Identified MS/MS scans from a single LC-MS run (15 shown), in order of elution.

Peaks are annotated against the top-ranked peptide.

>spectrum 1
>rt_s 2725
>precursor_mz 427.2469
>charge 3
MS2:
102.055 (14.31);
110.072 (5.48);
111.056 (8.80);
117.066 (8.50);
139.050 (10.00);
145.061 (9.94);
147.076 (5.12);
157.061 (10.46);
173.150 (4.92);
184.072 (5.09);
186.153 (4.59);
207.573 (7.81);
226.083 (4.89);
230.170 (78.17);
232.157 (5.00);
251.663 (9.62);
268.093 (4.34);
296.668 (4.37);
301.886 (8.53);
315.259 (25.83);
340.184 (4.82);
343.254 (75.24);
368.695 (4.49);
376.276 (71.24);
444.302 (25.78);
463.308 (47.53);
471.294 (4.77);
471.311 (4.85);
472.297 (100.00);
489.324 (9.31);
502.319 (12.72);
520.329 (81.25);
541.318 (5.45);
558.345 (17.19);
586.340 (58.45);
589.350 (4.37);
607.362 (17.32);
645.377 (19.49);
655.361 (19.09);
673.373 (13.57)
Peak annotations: 102.06 (immonium E); 117.07 (SG-CO internal); 145.06 (SG internal); 230.17 (intact tag); 232.16 (y2²⁺); 251.66 (y3-H2O²⁺); 315.26 (a1); 343.25 (b1); 376.28 (y1); 444.30 (a2); 463.31 (y2); 472.30 (b2); 502.32 (y3-H2O); 520.33 (y3); 558.35 (a3); 586.34 (b3); 589.35 (y4-H2O); 607.36 (y4); 645.38 (a4); 655.36 (b4-H2O); 673.37 (b4)
Match: [+229.1629]-LENSSGSK[+229.1629]
Assignment confidence: almost certain, 99%

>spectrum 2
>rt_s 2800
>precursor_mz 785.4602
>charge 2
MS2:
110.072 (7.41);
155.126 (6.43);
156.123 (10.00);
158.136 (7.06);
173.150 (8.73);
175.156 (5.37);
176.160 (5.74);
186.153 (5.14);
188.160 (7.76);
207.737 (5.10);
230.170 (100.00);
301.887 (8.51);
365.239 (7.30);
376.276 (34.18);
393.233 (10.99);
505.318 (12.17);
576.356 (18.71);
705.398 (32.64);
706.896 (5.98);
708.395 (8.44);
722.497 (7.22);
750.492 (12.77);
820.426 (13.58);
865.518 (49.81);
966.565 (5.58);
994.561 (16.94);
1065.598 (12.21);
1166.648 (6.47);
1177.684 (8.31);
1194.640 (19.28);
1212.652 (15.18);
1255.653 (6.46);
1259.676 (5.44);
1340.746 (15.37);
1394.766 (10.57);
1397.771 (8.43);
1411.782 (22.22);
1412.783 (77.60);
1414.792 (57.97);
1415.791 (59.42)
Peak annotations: 230.17 (intact tag); 365.24 (a1); 376.28 (y1); 393.23 (b1); 505.32 (y2); 576.36 (y3); 705.40 (y4); 722.50 (a2); 750.49 (b2); 820.43 (y5); 865.52 (b3); 966.57 (a4); 994.56 (b4); 1065.60 (b5); 1166.65 (a6); 1177.68 (y6); 1194.64 (b6)
Match: [+229.1629]-YK[+229.1629]DEAEK[+229.1629]
Assignment confidence: almost certain, 99%

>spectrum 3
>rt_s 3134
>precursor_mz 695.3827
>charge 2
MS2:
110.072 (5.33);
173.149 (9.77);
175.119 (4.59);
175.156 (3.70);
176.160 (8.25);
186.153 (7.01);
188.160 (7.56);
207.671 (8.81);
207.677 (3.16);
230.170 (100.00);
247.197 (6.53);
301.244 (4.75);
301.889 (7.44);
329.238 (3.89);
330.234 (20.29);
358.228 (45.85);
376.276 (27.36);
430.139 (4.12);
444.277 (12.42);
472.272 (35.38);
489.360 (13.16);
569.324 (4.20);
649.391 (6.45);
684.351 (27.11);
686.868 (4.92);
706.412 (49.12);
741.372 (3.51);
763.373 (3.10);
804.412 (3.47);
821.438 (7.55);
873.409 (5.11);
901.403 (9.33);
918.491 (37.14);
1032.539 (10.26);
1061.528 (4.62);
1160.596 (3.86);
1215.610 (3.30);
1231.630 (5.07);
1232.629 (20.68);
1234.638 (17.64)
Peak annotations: 230.17 (intact tag); 330.23 (a1); 358.23 (b1); 376.28 (y1); 430.14 (PDGC[+57.0215] internal); 444.28 (a2); 472.27 (b2); 489.36 (y2); 569.32 (b3); 649.39 (y3); 684.35 (b4); 686.87 (precursor-NH3²⁺); 706.41 (y4); 741.37 (b5); 804.41 (y5-NH3); 821.44 (y5); 873.41 (a6); 901.40 (b6); 918.49 (y6); 1032.54 (y7)
Match: [+229.1629]-QNPDGC[+57.0215]LK[+229.1629]
Assignment confidence: almost certain, 99%

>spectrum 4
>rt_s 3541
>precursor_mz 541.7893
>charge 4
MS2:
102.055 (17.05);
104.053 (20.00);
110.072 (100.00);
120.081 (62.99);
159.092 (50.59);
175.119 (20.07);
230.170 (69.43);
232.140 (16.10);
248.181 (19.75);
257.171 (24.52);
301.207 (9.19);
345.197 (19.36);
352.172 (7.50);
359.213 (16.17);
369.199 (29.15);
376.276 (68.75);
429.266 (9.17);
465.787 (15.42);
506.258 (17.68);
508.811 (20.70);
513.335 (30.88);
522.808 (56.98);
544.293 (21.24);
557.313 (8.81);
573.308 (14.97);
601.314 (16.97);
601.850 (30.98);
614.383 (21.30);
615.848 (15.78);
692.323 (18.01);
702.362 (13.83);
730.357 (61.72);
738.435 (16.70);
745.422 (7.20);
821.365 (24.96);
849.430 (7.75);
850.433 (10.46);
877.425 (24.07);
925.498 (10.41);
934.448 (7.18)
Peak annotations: 102.06 (immonium E); 110.07 (immonium H); 159.09 (immonium W); 175.12 (y1); 230.17 (intact tag); 232.14 (y2); 352.17 (y3-NH3); 359.21 (b1); 369.20 (y3); 465.79 (b4²⁺); 506.26 (y4); 522.81 (b5²⁺); 573.31 (b3); 615.85 (b6²⁺); 692.32 (y6); 821.37 (y7); 934.45 (y8)
Match: [+229.1629]-EVDK[+229.1629]NWLEGEHHGR
Assignment confidence: almost certain, 99%

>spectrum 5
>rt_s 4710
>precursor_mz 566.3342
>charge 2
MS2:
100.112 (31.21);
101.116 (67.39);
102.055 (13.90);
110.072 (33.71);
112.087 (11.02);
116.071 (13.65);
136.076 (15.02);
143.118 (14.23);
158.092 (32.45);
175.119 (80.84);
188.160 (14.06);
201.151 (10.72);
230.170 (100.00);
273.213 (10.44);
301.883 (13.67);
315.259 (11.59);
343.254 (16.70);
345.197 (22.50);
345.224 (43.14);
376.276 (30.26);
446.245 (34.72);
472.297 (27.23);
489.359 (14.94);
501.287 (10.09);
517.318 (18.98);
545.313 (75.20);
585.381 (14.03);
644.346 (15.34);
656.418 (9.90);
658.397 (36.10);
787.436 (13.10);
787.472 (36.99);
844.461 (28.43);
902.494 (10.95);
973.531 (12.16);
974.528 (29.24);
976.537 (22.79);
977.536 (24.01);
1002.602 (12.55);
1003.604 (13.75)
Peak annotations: 102.06 (immonium E); 112.09 (immonium R-NH3); 158.09 (y1-NH3); 175.12 (y1); 230.17 (intact tag); 345.20 (b1); 345.22 (y3); 446.25 (b2); 517.32 (a3); 545.31 (b3); 658.40 (b4); 787.44 (b5); 787.47 (y7); 844.46 (b6)
Match: [+229.1629]-DTVIEGLR
Assignment confidence: almost certain, 99%

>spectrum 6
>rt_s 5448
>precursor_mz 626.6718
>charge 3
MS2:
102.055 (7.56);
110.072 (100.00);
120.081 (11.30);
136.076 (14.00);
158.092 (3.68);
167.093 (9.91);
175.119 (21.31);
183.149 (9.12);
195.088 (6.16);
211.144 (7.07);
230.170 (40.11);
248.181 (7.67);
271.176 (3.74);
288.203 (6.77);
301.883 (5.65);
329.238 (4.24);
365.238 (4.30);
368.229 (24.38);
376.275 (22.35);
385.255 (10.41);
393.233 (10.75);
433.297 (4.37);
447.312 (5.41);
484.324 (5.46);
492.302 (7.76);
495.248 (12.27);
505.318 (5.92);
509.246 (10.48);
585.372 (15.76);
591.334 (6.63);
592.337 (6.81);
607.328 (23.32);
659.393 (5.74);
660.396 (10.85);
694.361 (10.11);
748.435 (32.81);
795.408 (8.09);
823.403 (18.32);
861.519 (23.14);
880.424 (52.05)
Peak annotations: 102.06 (immonium E); 110.07 (immonium H); 136.08 (immonium Y); 158.09 (y1-NH3); 167.09 (GH-CO internal); 175.12 (y1); 183.15 (PI-CO internal); 195.09 (GH internal); 211.14 (PI internal); 230.17 (intact tag); 271.18 (y2-NH3); 288.20 (y2); 365.24 (a1); 368.23 (y3-NH3); 385.26 (y3); 393.23 (b1); 484.32 (y4); 492.30 (b2); 509.25 (b7²⁺); 585.37 (y5); 607.33 (b3); 694.36 (b4); 748.44 (y6); 795.41 (a5); 823.40 (b5); 861.52 (y7); 880.42 (b6)
Match: [+229.1629]-YVDSEGHLYTVPIR
Assignment confidence: almost certain, 99%

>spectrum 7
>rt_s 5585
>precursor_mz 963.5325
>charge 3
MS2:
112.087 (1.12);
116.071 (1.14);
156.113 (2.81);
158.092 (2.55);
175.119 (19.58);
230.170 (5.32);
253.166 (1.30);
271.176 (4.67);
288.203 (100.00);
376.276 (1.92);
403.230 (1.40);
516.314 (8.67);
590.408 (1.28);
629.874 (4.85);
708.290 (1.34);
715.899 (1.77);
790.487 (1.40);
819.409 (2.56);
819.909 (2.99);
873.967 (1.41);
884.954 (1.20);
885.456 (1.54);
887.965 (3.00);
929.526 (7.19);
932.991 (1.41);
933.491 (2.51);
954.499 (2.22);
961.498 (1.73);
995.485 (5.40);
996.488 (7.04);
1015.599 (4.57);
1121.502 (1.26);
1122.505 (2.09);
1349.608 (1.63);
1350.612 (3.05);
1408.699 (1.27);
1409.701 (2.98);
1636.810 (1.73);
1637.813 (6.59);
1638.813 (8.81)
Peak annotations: 230.17 (intact tag); 376.28 (y1); 590.41 (y3); 629.87 (b7²⁺); 715.90 (b9²⁺); 790.49 (y5); 887.97 (b12²⁺); 1015.60 (y7)
Match: [+229.1629]-VESQLK[+229.1629]DGDTNEVPQAETLK[+229.1629]
Assignment confidence: highly likely, 90%

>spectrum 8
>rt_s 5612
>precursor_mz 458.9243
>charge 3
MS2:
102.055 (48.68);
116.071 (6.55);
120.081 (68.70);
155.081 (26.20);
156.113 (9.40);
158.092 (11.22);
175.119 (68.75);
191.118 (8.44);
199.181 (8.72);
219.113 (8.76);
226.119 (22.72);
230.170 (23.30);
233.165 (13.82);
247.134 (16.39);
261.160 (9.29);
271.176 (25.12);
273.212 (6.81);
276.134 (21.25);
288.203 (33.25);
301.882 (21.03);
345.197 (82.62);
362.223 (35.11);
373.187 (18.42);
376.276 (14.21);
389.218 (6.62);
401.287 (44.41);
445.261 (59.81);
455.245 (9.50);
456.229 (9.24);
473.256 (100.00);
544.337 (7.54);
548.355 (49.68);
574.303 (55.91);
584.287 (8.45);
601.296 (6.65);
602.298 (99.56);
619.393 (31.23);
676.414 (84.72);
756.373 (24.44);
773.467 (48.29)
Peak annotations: 102.06 (immonium E); 120.08 (immonium F); 155.08 (PG internal); 158.09 (y1-NH3); 175.12 (y1); 191.12 (AF-CO internal); 219.11 (AF internal); 226.12 (PGA internal); 230.17 (intact tag); 233.17 (FI-CO internal); 261.16 (FI internal); 271.18 (y2-NH3); 276.13 (GAF internal); 288.20 (y2); 345.20 (b1); 373.19 (PGAF internal); 389.22 (GAFI internal); 401.29 (y3); 445.26 (a2); 455.25 (b2-H2O); 456.23 (b2-NH3); 473.26 (b2); 548.36 (y4); 574.30 (a3); 584.29 (b3-H2O); 602.30 (b3); 619.39 (y5); 676.41 (y6); 756.37 (b5); 773.47 (y7)
Match: [+229.1629]-DQEPGAFIIR
Assignment confidence: almost certain, 99%

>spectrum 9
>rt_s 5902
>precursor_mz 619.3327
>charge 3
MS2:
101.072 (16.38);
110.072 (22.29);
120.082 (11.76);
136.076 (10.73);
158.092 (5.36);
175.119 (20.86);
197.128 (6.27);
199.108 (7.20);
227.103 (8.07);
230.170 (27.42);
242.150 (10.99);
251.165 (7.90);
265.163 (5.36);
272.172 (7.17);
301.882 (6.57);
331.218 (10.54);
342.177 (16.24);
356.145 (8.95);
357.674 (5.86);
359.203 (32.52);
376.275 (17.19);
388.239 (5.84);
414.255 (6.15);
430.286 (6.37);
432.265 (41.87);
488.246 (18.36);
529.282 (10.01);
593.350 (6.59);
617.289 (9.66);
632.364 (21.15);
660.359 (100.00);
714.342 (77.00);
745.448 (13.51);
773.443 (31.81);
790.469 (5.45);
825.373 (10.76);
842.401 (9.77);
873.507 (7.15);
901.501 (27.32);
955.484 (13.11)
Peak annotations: 101.07 (immonium Q); 158.09 (y1-NH3); 175.12 (y1); 199.11 (TP internal); 227.10 (PE internal); 230.17 (intact tag); 242.15 (LQ internal); 331.22 (b1); 342.18 (y3-NH3); 356.15 (PEE internal); 357.67 (y6²⁺); 359.20 (y3); 414.26 (b2-H2O); 432.27 (b2); 488.25 (y4); 617.29 (y5); 632.36 (a4); 660.36 (b4); 714.34 (y6); 745.45 (a5); 773.44 (b5); 825.37 (y7-NH3); 842.40 (y7); 873.51 (a6); 901.50 (b6); 955.48 (y8)
Match: [+229.1629]-TTPMLQLQPEEPSR
Assignment confidence: almost certain, 99%

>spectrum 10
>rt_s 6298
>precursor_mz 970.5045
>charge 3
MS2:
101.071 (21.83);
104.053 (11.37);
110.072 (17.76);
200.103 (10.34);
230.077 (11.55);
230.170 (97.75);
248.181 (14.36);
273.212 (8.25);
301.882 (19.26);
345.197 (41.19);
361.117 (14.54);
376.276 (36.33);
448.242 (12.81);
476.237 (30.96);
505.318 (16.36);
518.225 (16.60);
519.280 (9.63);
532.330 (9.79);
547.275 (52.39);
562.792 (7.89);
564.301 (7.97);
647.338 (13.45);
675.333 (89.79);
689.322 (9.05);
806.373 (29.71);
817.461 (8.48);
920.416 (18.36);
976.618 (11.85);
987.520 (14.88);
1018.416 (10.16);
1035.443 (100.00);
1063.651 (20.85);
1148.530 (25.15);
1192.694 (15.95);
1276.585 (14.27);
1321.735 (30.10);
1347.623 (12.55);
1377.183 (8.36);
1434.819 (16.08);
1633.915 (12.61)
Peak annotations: 101.07 (immonium Q); 104.05 (immonium M); 200.10 (AQ internal); 230.08 (ND internal); 230.17 (intact tag); 345.20 (b1); 361.12 (MND internal); 376.28 (y1); 448.24 (a2); 476.24 (b2); 505.32 (y2); 519.28 (a3); 532.33 (y5²⁺); 547.28 (b3); 647.34 (a4); 675.33 (b4); 806.37 (b5); 817.46 (y10²⁺); 920.42 (b6); 976.62 (y4); 1018.42 (b7-NH3); 1035.44 (b7); 1063.65 (y5); 1148.53 (b8); 1192.69 (y6); 1276.59 (b9); 1321.74 (y7); 1347.62 (b10); 1434.82 (y8); 1633.92 (y10)
Match: [+229.1629]-DMAQMNDLQAQIEESNK[+229.1629]EK[+229.1629]
Assignment confidence: almost certain, 99%

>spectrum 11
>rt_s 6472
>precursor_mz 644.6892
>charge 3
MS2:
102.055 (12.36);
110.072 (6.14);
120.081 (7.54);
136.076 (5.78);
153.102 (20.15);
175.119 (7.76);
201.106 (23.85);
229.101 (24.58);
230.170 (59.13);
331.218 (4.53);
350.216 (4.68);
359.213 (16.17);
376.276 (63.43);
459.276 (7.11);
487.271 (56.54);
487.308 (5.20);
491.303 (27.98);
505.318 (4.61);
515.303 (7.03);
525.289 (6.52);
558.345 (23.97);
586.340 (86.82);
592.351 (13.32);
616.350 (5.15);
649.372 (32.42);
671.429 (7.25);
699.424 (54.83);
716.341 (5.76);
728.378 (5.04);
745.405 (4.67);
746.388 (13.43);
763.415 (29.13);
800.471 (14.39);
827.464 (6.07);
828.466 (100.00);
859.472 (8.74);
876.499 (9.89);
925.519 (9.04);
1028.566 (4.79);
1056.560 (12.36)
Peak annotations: 102.06 (immonium E); 201.11 (PM-CO internal); 229.10 (PM internal); 230.17 (intact tag); 331.22 (a1); 359.21 (b1); 376.28 (y1); 459.28 (a2); 487.27 (b2); 491.30 (y2); 525.29 (y12³⁺); 558.35 (a3); 586.34 (b3); 592.35 (y3); 649.37 (y4); 671.43 (a4); 699.42 (b4); 745.41 (y5-H2O); 746.39 (y5-NH3); 763.42 (y5); 800.47 (a5); 828.47 (b5); 859.47 (y6-NH3); 876.50 (y6); 925.52 (b6); 1028.57 (a7); 1056.56 (b7)
Match: [+229.1629]-EQVLEPMLNGTDK[+229.1629]
Assignment confidence: almost certain, 99%

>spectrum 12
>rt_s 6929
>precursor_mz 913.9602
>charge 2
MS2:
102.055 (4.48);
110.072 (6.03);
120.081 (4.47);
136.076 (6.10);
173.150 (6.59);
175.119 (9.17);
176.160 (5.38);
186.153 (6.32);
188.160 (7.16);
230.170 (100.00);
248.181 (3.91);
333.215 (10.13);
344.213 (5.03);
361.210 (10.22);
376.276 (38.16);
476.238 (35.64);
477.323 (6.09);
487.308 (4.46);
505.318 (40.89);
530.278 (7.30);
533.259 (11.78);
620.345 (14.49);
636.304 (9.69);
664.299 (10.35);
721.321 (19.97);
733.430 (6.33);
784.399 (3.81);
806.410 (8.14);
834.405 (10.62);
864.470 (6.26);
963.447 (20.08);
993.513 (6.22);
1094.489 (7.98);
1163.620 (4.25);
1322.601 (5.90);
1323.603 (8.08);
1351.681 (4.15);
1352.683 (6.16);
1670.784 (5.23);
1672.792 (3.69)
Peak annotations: 102.06 (immonium E); 230.17 (intact tag); 333.22 (a1); 361.21 (b1); 376.28 (y1); 476.24 (b2); 487.31 (y2-H2O); 505.32 (y2); 533.26 (b3); 620.35 (y3); 636.30 (a4); 664.30 (b4); 721.32 (b5); 733.43 (y4); 806.41 (a6); 834.41 (b6); 864.47 (y5); 963.45 (b7); 993.51 (y6); 1094.49 (b8); 1163.62 (y8); 1322.60 (b10); 1323.60 (b10 M+1); 1351.68 (y10); 1352.68 (y10 M+1)
Match: [+229.1629]-MDGMGIEMIDEK[+229.1629]
Assignment confidence: almost certain, 99%

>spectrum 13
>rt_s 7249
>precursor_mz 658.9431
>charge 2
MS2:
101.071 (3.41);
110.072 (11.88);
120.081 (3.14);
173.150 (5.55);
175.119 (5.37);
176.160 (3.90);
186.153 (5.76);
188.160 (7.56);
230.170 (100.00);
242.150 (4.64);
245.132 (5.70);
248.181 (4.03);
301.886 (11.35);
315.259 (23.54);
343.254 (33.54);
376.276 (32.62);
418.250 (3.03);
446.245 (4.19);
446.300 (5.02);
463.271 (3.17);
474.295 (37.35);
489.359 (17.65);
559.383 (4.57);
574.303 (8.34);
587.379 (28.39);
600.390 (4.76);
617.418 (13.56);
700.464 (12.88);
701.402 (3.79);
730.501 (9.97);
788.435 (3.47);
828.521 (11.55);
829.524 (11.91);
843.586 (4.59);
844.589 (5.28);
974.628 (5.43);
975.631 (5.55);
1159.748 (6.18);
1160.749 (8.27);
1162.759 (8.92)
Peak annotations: 101.07 (immonium Q); 230.17 (intact tag); 242.15 (LQ internal); 245.13 (ML internal); 315.26 (a1); 343.25 (b1); 376.28 (y1); 446.30 (a2); 474.30 (b2); 489.36 (y2); 559.38 (a3); 587.38 (b3); 600.39 (y3-NH3); 617.42 (y3); 700.46 (b4); 730.50 (y4); 828.52 (b5); 829.52 (b5 M+1); 843.59 (y5); 974.63 (y6); 975.63 (y6 M+1)
Match: [+229.1629]-LMLLQIK[+229.1629]
Assignment confidence: almost certain, 99%

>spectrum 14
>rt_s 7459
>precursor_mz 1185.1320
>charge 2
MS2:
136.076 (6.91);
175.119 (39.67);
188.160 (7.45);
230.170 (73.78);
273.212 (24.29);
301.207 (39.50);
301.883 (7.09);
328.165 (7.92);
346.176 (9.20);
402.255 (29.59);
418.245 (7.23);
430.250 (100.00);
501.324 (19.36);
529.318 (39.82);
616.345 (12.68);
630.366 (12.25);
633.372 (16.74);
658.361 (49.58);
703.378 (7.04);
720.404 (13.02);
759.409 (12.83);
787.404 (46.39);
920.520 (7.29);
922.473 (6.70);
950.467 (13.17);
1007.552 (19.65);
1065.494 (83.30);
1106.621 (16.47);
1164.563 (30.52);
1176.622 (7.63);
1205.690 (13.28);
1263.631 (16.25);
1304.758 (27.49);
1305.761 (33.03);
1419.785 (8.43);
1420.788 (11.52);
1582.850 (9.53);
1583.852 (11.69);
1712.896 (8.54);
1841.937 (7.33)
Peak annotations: 136.08 (immonium Y); 175.12 (y1); 230.17 (intact tag); 273.21 (a1); 301.21 (b1); 328.17 (PTF-H2O internal); 346.18 (PTF internal); 402.26 (a2); 418.25 (y3-NH3); 430.25 (b2); 501.32 (a3); 529.32 (b3); 616.35 (y5-NH3); 630.37 (a4); 633.37 (y5); 658.36 (b4); 703.38 (y6-NH3); 720.40 (y6); 759.41 (a5); 787.40 (b5); 920.52 (y8); 922.47 (a6); 950.47 (b6); 1007.55 (y9); 1065.49 (b7); 1106.62 (y10); 1164.56 (b8); 1176.62 (precursor-NH3²⁺); 1205.69 (y11); 1263.63 (b9); 1304.76 (y12); 1305.76 (y12 M+1); 1419.79 (y13); 1420.79 (y13 M+1); 1582.85 (y14); 1583.85 (y14 M+1)
Match: [+229.1629]-AEVEEYDVVVSTVSPTFIR
Assignment confidence: almost certain, 99%

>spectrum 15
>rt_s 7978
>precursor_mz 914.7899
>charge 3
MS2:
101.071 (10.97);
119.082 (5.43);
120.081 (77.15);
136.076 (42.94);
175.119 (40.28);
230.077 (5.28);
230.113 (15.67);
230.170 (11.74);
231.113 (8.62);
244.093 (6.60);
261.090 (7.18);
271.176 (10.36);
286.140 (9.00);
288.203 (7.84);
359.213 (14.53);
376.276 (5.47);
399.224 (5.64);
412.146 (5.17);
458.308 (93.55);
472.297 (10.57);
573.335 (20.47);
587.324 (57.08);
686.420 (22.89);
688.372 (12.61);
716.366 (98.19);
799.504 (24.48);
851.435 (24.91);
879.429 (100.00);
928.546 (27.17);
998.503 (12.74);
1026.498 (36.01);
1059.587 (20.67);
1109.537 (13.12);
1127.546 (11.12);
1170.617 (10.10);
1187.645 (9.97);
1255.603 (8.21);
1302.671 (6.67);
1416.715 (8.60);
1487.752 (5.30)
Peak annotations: 101.07 (immonium Q); 120.08 (immonium F); 136.08 (immonium Y); 175.12 (y1); 230.08 (ND internal); 230.11 (TQ internal); 230.17 (intact tag); 244.09 (DQ internal); 261.09 (ME internal); 271.18 (y2-NH3); 286.14 (IDG internal); 288.20 (y2); 359.21 (b1); 399.22 (IIDG internal); 458.31 (y4); 472.30 (b2); 573.34 (y5); 587.32 (b3); 686.42 (y6); 688.37 (a4); 716.37 (b4); 799.50 (y7); 851.44 (a5); 879.43 (b5); 928.55 (y8); 998.50 (a6); 1026.50 (b6); 1059.59 (y9); 1109.54 (b7-H2O); 1127.55 (b7); 1170.62 (y10-NH3); 1187.65 (y10); 1255.60 (b8); 1302.67 (y11); 1416.72 (y12); 1487.75 (y13)
Match: [+229.1629]-ELDEYFTQANDQMEIIDGLIR
Assignment confidence: almost certain, 99%

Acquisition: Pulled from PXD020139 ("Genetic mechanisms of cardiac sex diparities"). The material is from Mus musculus. Sample conditions: material: heart; mixed conditions: sexes and strains or genotypes in one TMT set; fraction: 3. enzyme=trypsin. Which instrument and fragmentation? Q Exactive HF and HCD.